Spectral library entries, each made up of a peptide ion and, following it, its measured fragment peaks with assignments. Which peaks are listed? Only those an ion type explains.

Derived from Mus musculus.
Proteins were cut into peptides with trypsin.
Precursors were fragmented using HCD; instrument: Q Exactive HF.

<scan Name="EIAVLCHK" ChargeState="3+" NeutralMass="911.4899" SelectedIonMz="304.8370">
<mz_values>102.055 110.072 129.102 130.086 147.113 215.139 225.123 250.637 266.161 284.172 296.159 300.171 335.691 354.160 369.169 387.180 482.253 500.265 599.331</mz_values>
<intensity_values>8 29 14 7 17 25 7 13 19 32 5 10 9 29 8 43 15 100 12</intensity_values>
<assignment>"a1" "imm. H" "y1-H2O" "y1-NH3" "y1" "a2" "b2-H2O" "y4 2+" "y2-H2O" "y2" "b3-H2O" "y5 2+" "y6 2+" "int LCH" "y3-H2O" "y3" "y4-H2O" "y4" "y5"</assignment>
</scan>
Assignment confidence: 0.99